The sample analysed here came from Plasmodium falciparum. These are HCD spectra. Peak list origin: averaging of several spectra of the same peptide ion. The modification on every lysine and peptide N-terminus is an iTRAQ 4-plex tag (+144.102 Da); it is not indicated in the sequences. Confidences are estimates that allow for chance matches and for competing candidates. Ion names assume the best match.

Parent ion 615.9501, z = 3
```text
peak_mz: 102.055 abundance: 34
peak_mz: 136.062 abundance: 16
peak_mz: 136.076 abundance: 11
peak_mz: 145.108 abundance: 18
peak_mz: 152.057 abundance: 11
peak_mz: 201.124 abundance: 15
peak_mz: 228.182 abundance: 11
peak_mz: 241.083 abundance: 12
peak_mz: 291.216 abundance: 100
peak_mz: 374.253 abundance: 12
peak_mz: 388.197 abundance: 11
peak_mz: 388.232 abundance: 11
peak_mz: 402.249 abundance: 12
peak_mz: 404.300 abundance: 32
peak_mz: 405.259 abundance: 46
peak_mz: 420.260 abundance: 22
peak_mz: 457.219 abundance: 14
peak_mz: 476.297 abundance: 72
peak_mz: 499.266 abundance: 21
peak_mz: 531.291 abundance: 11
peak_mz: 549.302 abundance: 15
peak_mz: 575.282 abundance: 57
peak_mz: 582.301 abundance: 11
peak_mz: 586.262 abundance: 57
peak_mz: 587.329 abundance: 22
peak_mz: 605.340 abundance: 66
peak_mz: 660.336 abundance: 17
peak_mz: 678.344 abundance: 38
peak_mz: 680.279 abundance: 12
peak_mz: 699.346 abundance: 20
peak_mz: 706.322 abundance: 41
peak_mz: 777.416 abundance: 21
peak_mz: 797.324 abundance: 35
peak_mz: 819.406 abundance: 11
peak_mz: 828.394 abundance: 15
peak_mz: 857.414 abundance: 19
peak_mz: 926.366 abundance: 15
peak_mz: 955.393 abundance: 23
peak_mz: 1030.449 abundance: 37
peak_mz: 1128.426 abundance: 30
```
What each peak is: immonium E 102.055, tag ion 145.108, y1 291.216, b2 388.197, y2-NH3 388.232, y2 405.259, b3-H3PO4 457.219, y3 476.297, b4-H3PO4 586.262, y4-H2O 587.329, y4 605.340, b5-H3PO4 699.346, b5 797.324, b6-H3PO4 828.394, b6 926.366, b8-H3PO4 1030.449, b8 1128.426
ID: ENS[Phospho]EIESDIEANK
Conf.: 0.99
PTMs: phosphorylation on S3 | Chemical formula: C67[13C]6H121N18[15N]2O33P | Calculated monoisotopic mass: 1844.8285 Da | Explained intensity: 57%